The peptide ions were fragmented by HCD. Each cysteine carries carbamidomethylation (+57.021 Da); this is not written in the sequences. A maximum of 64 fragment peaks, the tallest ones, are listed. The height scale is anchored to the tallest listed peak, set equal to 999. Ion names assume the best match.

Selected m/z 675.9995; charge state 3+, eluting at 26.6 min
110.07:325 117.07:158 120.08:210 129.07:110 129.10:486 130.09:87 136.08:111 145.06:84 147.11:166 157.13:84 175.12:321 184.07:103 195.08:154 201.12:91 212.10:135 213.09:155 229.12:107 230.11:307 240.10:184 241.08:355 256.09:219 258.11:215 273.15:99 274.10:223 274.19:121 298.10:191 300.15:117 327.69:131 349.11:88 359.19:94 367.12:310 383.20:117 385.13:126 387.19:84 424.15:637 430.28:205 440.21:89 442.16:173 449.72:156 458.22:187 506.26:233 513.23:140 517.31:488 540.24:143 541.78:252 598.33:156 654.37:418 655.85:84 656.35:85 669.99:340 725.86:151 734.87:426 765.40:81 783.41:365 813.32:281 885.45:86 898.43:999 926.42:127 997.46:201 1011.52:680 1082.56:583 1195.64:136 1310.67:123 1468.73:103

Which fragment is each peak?
- y1, 175.12
- y2, 274.19
- y4, 430.28
- y5, 517.31
- y6, 654.37
- y6^2, 327.69
- y7, 783.41
- y8, 898.43
- y8^2, 449.72
- y9, 1011.52
- y9^2, 506.26
- y10, 1082.56
- y10^2, 541.78
- y11, 1195.64
- y11^2, 598.33
- y12, 1310.67
- y14, 1468.73
- y14^2, 734.87
- b2, 258.11
- y7-H2O, 765.40
- y7-H2O^2, 383.20
- y14-H2O^2, 725.86
- b2-H2O, 240.10
- b2-NH3, 241.08
- b3-NH3, 298.10
- b4-NH3, 385.13
- b5-NH3, 442.16
- b6-H2O, 540.24
- b10-H2O, 926.42
- b11-H2O, 997.46
- a2, 230.11
- prec-H2O^3, 669.99
- internal GS-CO, 117.07
- internal GS, 145.06
- internal DL-CO, 201.12
- internal DL, 229.12
- internal EGS-H2O, 256.09
- internal EGS, 274.10
- internal DLA, 300.15
- internal GTDL, 387.19
- Imm-H, 110.07

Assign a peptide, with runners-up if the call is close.
QEGSGVGTDLAIDEHSGVVR
Confidence: 0.99